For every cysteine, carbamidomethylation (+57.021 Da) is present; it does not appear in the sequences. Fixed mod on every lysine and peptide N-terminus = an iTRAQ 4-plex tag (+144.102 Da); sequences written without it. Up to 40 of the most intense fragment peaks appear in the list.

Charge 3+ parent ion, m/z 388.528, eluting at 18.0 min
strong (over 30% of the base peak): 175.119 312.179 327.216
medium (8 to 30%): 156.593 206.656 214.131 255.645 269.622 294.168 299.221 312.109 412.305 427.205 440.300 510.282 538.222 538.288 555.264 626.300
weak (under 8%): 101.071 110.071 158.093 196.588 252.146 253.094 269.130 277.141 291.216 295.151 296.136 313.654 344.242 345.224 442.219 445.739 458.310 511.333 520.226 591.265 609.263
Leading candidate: S(+79.97)LIAQDHR
Estimated confidence: 0.99
Not ruled out: none
Mods: phosphorylation on S1
Formula: C43[13C]3H79N15[15N]O17P
Share of listed intensity explained: 69%
Bonds covered: 6 of 7
Organism: Homo sapiens
Observed mass: 1162.562 Da
Residues whose order the peaks leave open: none
Fragment annotation: 101.07 is Q immonium | 110.07 is H immonium | 156.59 is y2++ | 158.09 is y1-NH3 | 175.12 is y1 | 253.09 is internal DH | 269.13 is y4-H2O++ | 269.62 is y4-NH3++ | 294.17 is y2-H2O | 295.15 is y2-NH3 | 312.11 is b1 | 312.18 is y2 | 313.65 is y5++ | 327.22 is b2-H3PO4 | 427.21 is y3 | 440.30 is b3-H3PO4 | 510.28 is a3 | 511.33 is b4-H3PO4 | 555.26 is y4 | 626.30 is y5

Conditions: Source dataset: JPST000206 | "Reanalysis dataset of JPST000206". The sample was sourced from Homo sapiens. Peptides were generated by digestion with trypsin. The spectra were recorded on LTQ Orbitrap Velos.